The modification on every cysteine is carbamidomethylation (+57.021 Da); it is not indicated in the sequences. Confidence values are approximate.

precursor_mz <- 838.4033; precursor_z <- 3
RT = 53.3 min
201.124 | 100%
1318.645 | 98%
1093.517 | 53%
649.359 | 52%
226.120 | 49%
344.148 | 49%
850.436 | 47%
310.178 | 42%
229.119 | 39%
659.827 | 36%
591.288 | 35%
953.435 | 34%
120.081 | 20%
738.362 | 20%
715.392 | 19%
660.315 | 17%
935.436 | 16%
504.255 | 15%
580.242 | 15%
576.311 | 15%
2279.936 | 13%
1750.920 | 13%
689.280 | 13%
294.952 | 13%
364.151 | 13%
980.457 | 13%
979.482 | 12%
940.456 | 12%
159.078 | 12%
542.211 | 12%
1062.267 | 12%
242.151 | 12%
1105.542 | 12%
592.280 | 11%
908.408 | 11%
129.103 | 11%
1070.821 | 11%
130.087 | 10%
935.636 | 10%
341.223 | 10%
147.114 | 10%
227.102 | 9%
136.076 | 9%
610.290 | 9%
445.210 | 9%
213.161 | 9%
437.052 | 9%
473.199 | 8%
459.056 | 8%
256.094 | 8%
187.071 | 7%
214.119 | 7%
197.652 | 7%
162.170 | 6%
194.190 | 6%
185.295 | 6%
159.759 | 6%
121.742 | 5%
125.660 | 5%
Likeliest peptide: DLDFSEFVIQPQNESNPELYK via the M+1 peak
Estimated probability: 90%
Mods: none; Elemental formula: C113H166N26O39; Theoretical neutral mass: 2511.1805 Da; Intensity explained: 65%; Bond coverage: 10 of 20; Organism: Homo sapiens; Residues the ladder does not order: D1-L2, F4-V8, I9-Q10, P11-Q12, S15-N16, P17-L19
Labelled peaks:
201.124  a2+
1318.645  y11+
1093.517  y9+
649.359  y5+
226.120  internal QP
344.148  b3+
850.436  y7+
310.178  y2+
229.119  b2+
659.827  y11++
953.435  b8+
120.081  Imm-F
935.436  b8-H2O+
689.280  b6-H2O+
364.151  internal FSE
979.482  y8+
242.151  internal IQ
129.103  y1-H2O+
130.087  y1-NH3+
341.223  internal VIQ
147.114  y1+
136.076  Imm-Y
213.161  internal VI
473.199  b4-H2O+

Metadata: This sample is of Homo sapiens origin. The sample was digested using trypsin. Method used for fragmentation: HCD.